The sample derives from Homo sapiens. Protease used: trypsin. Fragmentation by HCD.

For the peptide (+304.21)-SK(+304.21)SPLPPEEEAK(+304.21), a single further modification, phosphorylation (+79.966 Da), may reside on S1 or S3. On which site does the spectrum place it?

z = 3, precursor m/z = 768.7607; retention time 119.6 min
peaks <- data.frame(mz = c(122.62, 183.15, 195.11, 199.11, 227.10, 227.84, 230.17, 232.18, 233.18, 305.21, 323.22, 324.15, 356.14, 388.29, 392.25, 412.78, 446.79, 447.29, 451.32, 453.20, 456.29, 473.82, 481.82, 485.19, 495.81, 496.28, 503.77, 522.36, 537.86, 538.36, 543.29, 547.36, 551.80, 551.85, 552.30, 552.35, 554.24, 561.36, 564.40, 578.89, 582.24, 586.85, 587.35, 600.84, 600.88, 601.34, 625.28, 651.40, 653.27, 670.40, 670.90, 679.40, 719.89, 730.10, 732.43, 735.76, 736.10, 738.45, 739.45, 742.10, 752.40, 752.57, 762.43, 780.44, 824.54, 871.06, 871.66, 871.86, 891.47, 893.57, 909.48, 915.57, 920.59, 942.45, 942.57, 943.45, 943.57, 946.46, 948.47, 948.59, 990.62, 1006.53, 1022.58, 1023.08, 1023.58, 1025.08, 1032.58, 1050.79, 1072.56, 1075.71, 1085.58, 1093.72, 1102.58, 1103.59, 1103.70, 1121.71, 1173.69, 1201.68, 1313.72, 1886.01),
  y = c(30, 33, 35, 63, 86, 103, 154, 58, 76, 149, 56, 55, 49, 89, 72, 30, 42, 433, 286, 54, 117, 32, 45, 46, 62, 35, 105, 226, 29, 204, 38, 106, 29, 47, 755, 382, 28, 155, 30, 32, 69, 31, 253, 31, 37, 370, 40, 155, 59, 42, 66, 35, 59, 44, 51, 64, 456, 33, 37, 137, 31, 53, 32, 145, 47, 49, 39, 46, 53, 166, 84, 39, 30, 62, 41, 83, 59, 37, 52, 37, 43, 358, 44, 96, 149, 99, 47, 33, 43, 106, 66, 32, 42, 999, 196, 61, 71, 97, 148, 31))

b1 at 392.25, b2(2+) at 412.78 and b2 at 824.54: consistent with S3, not with S1. Site: S3. Peptide: (+304.21)-SK(+304.21)S(+79.97)PLPPEEEAK(+304.21).

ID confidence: 99%
What each peak is: 195.11 -> int. PP, 199.11 -> int. PE-28, 227.10 -> int. PE, 305.21 -> cleaved tag, 324.15 -> int. PPE, 356.14 -> int. PEE, 392.25 -> b1, 412.78 -> b2(2+), 447.29 -> b3-98(2+), 451.32 -> y1, 453.20 -> int. PPEE, 485.19 -> int. PEEE, 495.81 -> b4-98(2+), 496.28 -> b3(2+), 503.77 -> y6(2+), 522.36 -> y2, 543.29 -> y7-18(2+), 552.30 -> y7(2+), 552.35 -> b5-98(2+), 582.24 -> int. PPEEE, 600.88 -> b6-98(2+), 601.34 -> b5(2+), 651.40 -> y3, 653.27 -> int. PPEEEA, 736.10 -> prec-98(3+), 762.43 -> y4-18, 780.44 -> y4, 824.54 -> b2, 891.47 -> y5-18, 893.57 -> b3-98, 909.48 -> y5, 990.62 -> b4-98, 1006.53 -> y6, 1085.58 -> y7-18, 1103.59 -> y7, 1103.70 -> b5-98, 1173.69 -> a5, 1201.68 -> b5, 1313.72 -> y9